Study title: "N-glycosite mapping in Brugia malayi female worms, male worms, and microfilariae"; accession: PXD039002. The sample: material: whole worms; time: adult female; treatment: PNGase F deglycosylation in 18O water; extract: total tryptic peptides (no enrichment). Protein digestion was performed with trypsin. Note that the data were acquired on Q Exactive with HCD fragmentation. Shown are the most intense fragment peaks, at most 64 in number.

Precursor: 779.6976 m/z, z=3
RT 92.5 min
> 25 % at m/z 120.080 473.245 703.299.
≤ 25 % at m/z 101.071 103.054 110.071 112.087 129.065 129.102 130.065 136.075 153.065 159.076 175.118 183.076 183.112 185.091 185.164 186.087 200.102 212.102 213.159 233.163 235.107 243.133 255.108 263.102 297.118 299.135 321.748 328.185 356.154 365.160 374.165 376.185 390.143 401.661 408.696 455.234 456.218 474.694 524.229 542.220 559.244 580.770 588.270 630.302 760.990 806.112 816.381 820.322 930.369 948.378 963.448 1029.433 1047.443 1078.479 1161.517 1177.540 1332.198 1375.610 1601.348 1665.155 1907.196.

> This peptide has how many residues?
21 amino acid residues.

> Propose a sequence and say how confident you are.
TGSQGQC(cam)TQVLVDFIDDPSNR (99%)

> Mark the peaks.
imm Q: 101.071
imm R-NH3: 112.087
imm F: 120.080
b(2): 159.076
y(1): 175.118
internal PS: 185.091
internal VL-CO: 185.164
internal QG: 186.087
internal VL: 213.159
internal DF-CO: 235.107
internal DF: 263.102
internal PSN: 299.135
internal LVD: 328.185
b(4)-H2O: 356.154
b(4): 374.165
internal DFI: 376.185
internal QC(cam)T: 390.143
y(7) 2+: 408.696
y(4)-H2O: 455.234
y(4)-NH3: 456.218
y(4): 473.245
b(6)-NH3: 542.220
b(6): 559.244
y(5): 588.270
y(6): 703.299
y(7): 816.381
b(8): 820.322
b(9)-H2O: 930.369
b(9): 948.378
y(8): 963.448
b(10)-H2O: 1029.433
b(10): 1047.443
y(9): 1078.479
y(10): 1177.540

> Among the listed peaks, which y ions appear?
y1, y4, y5, y6, y7, y8, y9 and y10.